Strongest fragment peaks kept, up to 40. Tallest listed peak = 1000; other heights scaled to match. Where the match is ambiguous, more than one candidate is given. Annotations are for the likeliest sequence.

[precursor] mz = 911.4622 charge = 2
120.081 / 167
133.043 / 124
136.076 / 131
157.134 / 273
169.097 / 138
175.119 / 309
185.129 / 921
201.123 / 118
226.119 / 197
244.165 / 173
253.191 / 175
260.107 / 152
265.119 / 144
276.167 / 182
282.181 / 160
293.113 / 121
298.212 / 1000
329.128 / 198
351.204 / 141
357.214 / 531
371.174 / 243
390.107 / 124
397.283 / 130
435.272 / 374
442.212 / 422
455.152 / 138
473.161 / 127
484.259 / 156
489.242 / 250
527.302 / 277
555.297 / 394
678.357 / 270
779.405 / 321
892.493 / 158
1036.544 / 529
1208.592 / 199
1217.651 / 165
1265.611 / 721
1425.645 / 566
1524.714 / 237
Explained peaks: 175.119: y1; 435.272: y3; 678.357: y6; 779.405: y7; 892.493: y8; 1036.544: y10; 1208.592: y12; 1265.611: y13; 1425.645: y14; 1524.714: y15; 185.129: b2; 298.212: b3; 397.283: b4; 157.134: a2; 201.123: internal-SL; 260.107: internal-VC(cam); 390.107: internal-C(cam)GGD; 120.081: Imm-F; 133.043: Imm-C(cam)
Rank 1: ALIVC(cam)GGDGSLTGADLFR (confidence 99%)
Modified residues: carbamidomethylation on C5
Chemical formula: C78H128N22O26S
Calculated mass: 1820.9091 Da
Matched intensity: 60%
Backbone bonds with an ion: 11 of 17
Protein's organism: Saccharomyces cerevisiae
Precursor neutral mass: 1820.910 Da
Stretches of unproven order: A1-L2, G7-D8, G9-S10, G13-D15, L16-F17

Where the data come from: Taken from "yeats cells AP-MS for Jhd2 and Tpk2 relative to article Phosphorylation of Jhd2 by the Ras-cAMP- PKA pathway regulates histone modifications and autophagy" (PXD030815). The biological source of the sample is Saccharomyces cerevisiae. Sample conditions: material: affinity-purified protein complexes from cell lysate; medium: YPD rich medium; time: grown to OD600 1.0; extract: anti-FLAG or IgG bead affinity purification, on-bead trypsin digest. Digestion: trypsin. Peptides were fragmented with HCD and the spectra were recorded on Q Exactive HF.